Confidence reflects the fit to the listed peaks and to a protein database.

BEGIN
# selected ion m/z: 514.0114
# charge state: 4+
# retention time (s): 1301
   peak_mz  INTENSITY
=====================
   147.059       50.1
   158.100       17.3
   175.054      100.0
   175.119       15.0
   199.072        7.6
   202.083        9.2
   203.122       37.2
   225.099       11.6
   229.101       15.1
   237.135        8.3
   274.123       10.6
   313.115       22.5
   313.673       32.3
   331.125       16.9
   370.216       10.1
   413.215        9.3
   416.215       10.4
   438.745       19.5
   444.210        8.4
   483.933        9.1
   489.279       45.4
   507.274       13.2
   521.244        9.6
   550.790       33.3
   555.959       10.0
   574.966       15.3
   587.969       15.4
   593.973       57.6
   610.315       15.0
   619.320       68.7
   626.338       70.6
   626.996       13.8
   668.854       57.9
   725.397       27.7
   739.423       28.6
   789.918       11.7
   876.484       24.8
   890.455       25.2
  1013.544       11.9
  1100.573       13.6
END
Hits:
1. (+43.01)-MVGGSEIVHSHHLHGGSIR 0.80
2. another sequence or form 0.20
Ions assigned:
y1 +R	175.119
y5	489.279
y6 +H	626.338
y6++	313.673
y7 +L	739.423
y7++	370.216
y8 +H	876.484
y8++	438.745
y9 +H	1013.544
y9++	507.274
y10 +S	1100.573
y10++	550.790
y11++ +H	619.320
y11+++	413.215
y12++ +V	668.854
y13++ +I	725.397
y13+++	483.933
y14++ +E	789.918
y15+++ +S	555.959
y16+++ +G	574.966
y17++ +G	890.455
y17+++	593.973
y18+++ +V	626.996
b1 +(+43.01)-M	175.054
b2 +V	274.123
y11-H2O++	610.315
a1	147.059
internal GGS	202.083
internal HS	225.099
internal VH	237.135
internal GGSE	331.125

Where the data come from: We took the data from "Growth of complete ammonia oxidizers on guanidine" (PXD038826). The sample derives from Candidatus Nitrospira inopinata. The proteins underwent trypsin digestion. Acquisition details: instrument Q Exactive HF, fragmentation HCD.